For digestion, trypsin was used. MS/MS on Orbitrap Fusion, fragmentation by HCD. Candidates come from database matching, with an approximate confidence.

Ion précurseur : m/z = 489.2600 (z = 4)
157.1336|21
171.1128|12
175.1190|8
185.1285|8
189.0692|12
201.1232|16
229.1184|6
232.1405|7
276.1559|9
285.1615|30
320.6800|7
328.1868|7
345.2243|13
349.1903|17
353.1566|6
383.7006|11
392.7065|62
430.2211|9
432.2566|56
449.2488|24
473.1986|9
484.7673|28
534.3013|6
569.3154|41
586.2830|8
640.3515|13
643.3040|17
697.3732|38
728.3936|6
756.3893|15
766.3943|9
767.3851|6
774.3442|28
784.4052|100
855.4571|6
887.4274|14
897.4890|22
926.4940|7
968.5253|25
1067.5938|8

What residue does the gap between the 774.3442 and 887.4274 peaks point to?
The step is 113.0832; leucine or isoleucine (L/I) has residue mass 113.0841 and matches it.

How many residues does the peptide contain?
19 amino acid residues.

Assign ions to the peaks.
175.12 [y1], 232.14 [y2], 345.22 [y3], 640.35 [y6], 320.68 [y6++], 697.37 [y7], 349.19 [y7++], 784.41 [y8], 392.71 [y8++], 897.49 [y9], 449.25 [y9++], 968.53 [y10], 484.77 [y10++], 1067.59 [y11], 534.30 [y11++], 189.07 [b2], 774.34 [b7], 887.43 [b8], 766.39 [y8-H2O], 767.39 [y8-NH3], 383.70 [y8-H2O++], 157.13 [internal AL-CO], 171.11 [internal GL], 185.13 [internal AL], 201.12 [internal LS], 229.12 [internal DI], 328.19 [internal DIV], 353.16 [internal GGHT], 473.20 [internal NDKD]

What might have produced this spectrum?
{"MGLNDKDIVALSGGHTLGR": 0.99}